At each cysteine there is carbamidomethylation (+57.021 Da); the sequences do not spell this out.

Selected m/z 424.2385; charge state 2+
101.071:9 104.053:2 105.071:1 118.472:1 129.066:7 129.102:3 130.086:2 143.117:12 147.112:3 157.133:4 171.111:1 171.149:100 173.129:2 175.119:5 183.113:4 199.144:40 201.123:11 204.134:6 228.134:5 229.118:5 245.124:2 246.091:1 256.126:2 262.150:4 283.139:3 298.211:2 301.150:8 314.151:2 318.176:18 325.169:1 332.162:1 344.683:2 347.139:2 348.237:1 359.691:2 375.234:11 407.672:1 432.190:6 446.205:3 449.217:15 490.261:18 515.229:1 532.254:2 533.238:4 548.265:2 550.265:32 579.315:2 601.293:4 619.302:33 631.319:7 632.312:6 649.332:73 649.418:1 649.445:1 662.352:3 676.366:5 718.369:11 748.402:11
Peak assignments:
  147.11 y1
  204.13 y2
  318.18 y3
  449.22 y4
  550.27 y5
  649.33 y6
  325.17 y6²⁺
  748.40 y7
  199.14 b2
  298.21 b3
  129.10 y1-H2O
  130.09 y1-NH3
  301.15 y3-NH3
  432.19 y4-NH3
  532.25 y5-H2O
  533.24 y5-NH3
  631.32 y6-H2O
  632.31 y6-NH3
  171.15 a2
  173.13 int. VT-CO
  183.11 int. VT-H2O
  201.12 int. VT
  246.09 int. MN
  314.15 int. VTM-H2O
  332.16 int. VTM
  347.14 int. TMN
  446.21 int. VTMN
  104.05 imm M
Candidate: VVVTMNGK (confident)
Theoretical neutral mass: 846.4633 Da
Cleavages seen: 7 of 7
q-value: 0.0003
From protein: Cyanate hydratase (CYN, A0A176VHU2)
Location: 137-144
Taxon: Marchantia polymorpha
Measured neutral mass: 846.462 Da

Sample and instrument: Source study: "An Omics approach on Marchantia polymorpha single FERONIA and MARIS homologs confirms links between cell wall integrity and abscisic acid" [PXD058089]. The material is from Marchantia polymorpha. Recorded for this sample: run type: fraction series; material: thallus with rhizoids; pooled conditions: Tak-1, Tak-2, Mpfer-1, Mpmri-1; extract: strong cation exchange fractionation; fraction: SCX fraction 5. Digestion of the proteins employed trypsin. Acquisition: HCD on Q Exactive Plus.